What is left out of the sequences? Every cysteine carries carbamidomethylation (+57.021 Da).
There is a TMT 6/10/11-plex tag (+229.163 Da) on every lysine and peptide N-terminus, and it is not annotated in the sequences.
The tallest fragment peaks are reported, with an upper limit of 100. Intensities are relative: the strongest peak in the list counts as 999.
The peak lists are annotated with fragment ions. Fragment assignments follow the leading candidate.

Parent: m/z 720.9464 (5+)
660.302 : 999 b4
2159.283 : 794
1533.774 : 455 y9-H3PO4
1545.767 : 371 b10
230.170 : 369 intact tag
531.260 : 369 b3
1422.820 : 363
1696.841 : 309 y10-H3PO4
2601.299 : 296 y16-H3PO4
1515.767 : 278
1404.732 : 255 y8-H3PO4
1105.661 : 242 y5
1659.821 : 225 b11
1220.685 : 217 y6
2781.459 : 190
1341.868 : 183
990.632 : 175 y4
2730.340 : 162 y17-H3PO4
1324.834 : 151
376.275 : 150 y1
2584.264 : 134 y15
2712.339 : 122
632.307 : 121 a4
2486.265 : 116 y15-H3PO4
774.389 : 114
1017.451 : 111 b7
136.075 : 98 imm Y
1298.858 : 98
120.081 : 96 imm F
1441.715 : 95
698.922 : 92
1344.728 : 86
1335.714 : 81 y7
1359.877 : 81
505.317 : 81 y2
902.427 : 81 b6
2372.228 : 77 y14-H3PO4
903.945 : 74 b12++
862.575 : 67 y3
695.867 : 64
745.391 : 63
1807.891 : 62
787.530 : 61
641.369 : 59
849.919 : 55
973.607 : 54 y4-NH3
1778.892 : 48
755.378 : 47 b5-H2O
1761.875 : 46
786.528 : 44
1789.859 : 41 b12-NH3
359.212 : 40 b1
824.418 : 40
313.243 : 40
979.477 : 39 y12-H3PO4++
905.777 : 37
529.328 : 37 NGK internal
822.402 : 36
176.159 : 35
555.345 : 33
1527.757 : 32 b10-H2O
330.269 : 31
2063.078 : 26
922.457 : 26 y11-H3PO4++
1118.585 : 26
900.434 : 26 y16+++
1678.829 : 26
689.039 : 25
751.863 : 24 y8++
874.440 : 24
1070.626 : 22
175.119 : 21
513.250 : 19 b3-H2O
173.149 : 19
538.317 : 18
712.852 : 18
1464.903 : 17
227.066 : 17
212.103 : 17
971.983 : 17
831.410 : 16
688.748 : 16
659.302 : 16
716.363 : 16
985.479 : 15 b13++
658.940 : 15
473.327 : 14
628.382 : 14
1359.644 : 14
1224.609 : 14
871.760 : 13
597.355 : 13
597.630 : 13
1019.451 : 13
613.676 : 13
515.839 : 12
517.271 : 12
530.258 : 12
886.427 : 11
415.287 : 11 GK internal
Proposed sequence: EGDELEDNGKNFYES[Phospho]DDDQKEK, near certain, 99%
Mass error: -0.2 ppm
Bonds covered: 17 of 21
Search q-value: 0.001
Protein: AP-3 complex subunit beta-1 (AP3B1, O00203)
Protein positions: 262-283

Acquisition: The sample is from Homo sapiens. The sample: strain: hiPSC-derived retinal pigment epithelium (from IMR-90 fibroblast iPSCs); material: cells. The digest was prepared with trypsin. Instrument of acquisition: Q Exactive. Fragments with a clear isotope pattern were recalculated as singly charged ions.